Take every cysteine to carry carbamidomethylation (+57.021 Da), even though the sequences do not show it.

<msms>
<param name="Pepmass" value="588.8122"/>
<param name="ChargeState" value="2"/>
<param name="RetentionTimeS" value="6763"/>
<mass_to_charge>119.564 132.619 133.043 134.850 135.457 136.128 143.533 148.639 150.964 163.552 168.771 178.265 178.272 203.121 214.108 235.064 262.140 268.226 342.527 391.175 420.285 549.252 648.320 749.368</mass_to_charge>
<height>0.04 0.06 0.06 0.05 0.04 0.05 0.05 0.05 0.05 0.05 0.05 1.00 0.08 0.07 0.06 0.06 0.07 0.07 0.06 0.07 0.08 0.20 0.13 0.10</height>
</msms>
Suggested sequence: WLKTVCDVR
Probability: 90%
Alternative assignments: none found
Monoisotopic mass: 1175.6121 Da | Error: -1.9 ppm | Backbone bonds with an ion: 3 of 8 | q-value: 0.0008 | Protein: Unc-79 homolog, NALCN channel complex subunit (UNC79, A0A2I3LP56) | Order not fixed by the main ion series: W1-K3, C6-R9
Fragment ions:
y4 549.252
y5 648.320
y6 749.368
Imm-C(cam) 133.043

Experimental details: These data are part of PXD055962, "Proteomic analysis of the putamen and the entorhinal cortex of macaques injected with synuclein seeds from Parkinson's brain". Sample details: organism: Papio (baboon). Digestion of the proteins employed trypsin. Tandem mass spectra were obtained on Orbitrap Fusion Lumos by means of HCD fragmentation.